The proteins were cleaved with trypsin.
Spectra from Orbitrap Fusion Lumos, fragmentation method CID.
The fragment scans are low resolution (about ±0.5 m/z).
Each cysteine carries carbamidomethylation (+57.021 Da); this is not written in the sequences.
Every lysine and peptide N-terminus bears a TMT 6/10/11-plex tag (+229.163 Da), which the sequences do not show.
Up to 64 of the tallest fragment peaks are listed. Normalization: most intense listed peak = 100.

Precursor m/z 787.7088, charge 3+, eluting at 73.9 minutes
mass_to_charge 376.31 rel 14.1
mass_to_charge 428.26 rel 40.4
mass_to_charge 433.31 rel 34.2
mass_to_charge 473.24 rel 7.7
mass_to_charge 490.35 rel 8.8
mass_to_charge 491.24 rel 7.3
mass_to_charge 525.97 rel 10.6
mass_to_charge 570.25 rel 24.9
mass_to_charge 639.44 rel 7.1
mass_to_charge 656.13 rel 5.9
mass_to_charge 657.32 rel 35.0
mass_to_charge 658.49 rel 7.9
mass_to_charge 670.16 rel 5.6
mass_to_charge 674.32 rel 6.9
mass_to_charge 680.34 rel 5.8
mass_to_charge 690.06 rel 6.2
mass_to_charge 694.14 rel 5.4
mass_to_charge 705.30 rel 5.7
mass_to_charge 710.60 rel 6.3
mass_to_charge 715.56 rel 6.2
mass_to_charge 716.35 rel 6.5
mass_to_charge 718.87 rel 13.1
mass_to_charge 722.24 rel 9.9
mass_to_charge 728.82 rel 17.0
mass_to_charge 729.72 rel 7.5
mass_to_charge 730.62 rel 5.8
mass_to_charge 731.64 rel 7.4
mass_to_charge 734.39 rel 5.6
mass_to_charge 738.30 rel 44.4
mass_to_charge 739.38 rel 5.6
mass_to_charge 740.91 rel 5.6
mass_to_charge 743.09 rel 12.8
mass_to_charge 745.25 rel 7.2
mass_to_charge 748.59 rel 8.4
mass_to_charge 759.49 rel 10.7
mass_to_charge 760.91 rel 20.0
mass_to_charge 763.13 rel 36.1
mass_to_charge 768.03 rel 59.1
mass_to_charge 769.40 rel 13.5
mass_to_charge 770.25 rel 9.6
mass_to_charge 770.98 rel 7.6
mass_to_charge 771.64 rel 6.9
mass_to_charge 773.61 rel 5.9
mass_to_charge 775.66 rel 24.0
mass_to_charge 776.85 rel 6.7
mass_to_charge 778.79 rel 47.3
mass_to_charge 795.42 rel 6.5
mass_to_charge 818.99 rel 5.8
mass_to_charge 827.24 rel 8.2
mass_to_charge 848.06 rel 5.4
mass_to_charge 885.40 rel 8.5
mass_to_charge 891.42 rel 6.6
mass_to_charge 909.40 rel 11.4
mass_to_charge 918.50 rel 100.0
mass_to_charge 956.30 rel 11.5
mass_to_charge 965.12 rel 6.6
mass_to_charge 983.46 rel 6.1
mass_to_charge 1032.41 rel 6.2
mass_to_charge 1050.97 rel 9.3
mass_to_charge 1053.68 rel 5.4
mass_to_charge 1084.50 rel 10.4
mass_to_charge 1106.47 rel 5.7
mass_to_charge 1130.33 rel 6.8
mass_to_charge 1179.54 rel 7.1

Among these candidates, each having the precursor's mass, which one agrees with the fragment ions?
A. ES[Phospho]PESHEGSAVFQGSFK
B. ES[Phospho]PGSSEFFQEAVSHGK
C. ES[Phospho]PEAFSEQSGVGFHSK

Pick B, ES[Phospho]PGSSEFFQEAVSHGK.

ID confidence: very likely, 95%
What each peak is: 376.31: y1, 428.26: b2-98, 433.31: y2, 525.97: b2, 570.25: y3, 657.32: y4, 658.49: y4 M+1, 680.34: b4, 690.06: y10^2, 718.87: b11-98^2, 768.03: b11^2, 827.24: y6, 885.40: b7-98, 909.40: y15-18^2, 918.50: y15^2, 983.46: b7, 1032.41: b8-98, 1084.50: y8, 1130.33: b8, 1179.54: b9-98